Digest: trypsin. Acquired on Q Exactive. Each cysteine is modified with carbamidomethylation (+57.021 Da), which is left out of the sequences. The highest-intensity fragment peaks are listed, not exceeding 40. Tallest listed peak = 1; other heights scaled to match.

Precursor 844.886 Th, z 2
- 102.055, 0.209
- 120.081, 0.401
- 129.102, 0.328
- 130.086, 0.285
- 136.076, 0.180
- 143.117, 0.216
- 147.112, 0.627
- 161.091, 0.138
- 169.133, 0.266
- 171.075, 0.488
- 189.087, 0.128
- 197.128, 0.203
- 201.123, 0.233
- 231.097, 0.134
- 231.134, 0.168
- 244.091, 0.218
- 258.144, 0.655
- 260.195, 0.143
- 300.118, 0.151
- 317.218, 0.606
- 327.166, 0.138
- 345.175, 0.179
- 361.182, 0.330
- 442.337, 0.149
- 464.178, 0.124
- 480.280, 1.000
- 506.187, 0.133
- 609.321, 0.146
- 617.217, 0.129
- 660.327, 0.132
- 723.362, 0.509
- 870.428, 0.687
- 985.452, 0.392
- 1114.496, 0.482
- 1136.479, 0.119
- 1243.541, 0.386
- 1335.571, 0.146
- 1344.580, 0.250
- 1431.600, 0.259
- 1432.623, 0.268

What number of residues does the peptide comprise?
It has 15 residues.

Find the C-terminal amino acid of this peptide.
It is lysine (K).

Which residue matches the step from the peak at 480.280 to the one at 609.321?
The step is 129.041; glutamate (E) has residue mass 129.043 and matches it.

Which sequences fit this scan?
SGISTEEDFNEYGLK
Certainty: very high, 99%
Next best: none found

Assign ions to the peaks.
- 147.112: y1 +K
- 260.195: y2 +L
- 317.218: y3 +G
- 480.280: y4 +Y
- 609.321: y5 +E
- 723.362: y6 +N
- 870.428: y7 +F
- 985.452: y8 +D
- 1114.496: y9 +E
- 1243.541: y10 +E
- 1344.580: y11 +T
- 1431.600: y12 +S
- 258.144: b3 +SGI
- 345.175: b4 +S
- 129.102: y1-18
- 130.086: y1-17
- 327.166: b4-18
- 161.091: internal ST-28
- 171.075: internal ST-18
- 189.087: internal ST
- 201.123: internal IS
- 231.097: internal TE
- 244.091: internal NE
- 464.178: internal NEYG
- 506.187: internal EDFN
- 102.055: immonium E
- 120.081: immonium F
- 136.076: immonium Y

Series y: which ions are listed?
y1, y2, y3, y4, y5, y6, y7, y8, y9, y10, y11 and y12.